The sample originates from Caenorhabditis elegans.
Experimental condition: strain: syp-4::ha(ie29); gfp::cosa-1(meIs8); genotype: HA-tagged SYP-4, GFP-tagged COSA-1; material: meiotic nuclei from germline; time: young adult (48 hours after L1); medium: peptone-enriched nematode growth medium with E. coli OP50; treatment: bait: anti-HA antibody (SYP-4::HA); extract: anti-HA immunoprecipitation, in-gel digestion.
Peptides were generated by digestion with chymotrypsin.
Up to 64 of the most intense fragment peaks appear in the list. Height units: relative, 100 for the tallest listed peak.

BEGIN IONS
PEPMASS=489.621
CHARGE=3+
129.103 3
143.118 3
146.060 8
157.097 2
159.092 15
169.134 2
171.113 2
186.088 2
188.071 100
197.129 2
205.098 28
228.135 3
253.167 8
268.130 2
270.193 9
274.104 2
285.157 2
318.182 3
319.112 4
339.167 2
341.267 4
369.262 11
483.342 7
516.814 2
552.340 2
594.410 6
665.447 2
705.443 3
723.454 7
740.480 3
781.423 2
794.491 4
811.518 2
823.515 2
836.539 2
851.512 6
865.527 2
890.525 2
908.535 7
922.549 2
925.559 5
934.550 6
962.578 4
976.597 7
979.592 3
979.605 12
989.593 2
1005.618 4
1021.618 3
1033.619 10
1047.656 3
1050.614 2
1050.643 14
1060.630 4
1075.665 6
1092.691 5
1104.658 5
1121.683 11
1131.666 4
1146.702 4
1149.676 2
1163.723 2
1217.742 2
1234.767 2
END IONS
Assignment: IRVPKEQGVAALW - confident, 99%
Mods: none | Monoisotopic mass: 1465.8405 Da | Intensity explained: 35% | Bonds covered: 8 of 12 | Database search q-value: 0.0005 | Observed mass: 1465.841 Da | Order taken from the database: I1-R2, P4-K5, V9-A11
Peak assignments:
159.092,immonium W
205.098,y1
228.135,internal GVA
253.167,b2-NH3
270.193,b2
285.157,internal QGV
318.182,y2
341.267,a3
369.262,b3
594.410,b5
705.443,b6-H2O
723.454,b6
823.515,a7
851.512,b7
890.525,b8-H2O
908.535,b8
989.593,b9-H2O
1060.630,b10-H2O
1121.683,a11
1131.666,b11-H2O
1149.676,b11